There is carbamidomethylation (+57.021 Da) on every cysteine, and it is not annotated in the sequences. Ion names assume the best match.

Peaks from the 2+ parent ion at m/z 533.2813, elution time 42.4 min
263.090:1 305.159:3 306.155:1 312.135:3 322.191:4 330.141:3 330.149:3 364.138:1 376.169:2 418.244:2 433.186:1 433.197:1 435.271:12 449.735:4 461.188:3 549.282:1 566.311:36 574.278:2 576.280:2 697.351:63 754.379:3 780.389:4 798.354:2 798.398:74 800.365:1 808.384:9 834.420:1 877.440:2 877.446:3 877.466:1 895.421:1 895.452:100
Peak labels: 322.191 -> y2 +FR; 435.271 -> y3 +L; 566.311 -> y4 +M; 697.351 -> y5 +M; 798.398 -> y6 +T; 895.452 -> y7 +P; 305.159 -> y2-17; 418.244 -> y3-17; 549.282 -> y4-17; 780.389 -> y6-18; 877.440 -> y7-18; 263.090 -> int(MM); 312.135 -> int(PTM-18); 330.149 -> int(PTM); 364.138 -> int(TMM); 376.169 -> int(MML); 461.188 -> int(PTMM)
Interpretation: GIPTMMLFR - 99%
Mods: none
Calculated mass: 1064.5511 Da
Precursor mass error: -2.9 ppm
Explained intensity: 90%
Bond coverage: 6 of 8
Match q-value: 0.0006
Protein match: Thioredoxin (CCNA_03653, A0A0H3CDN9)
Species: Caulobacter vibrioides
Neutral mass: 1064.548 Da
Order not fixed by the main ion series: G1-I2, F8-R9

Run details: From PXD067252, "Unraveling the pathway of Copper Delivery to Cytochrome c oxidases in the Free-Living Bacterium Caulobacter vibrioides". Species: Caulobacter vibrioides NA1000. Experimental condition: strain: NA1000; material: whole cells. Digest: trypsin. Analysis was carried out on timsTOF Pro.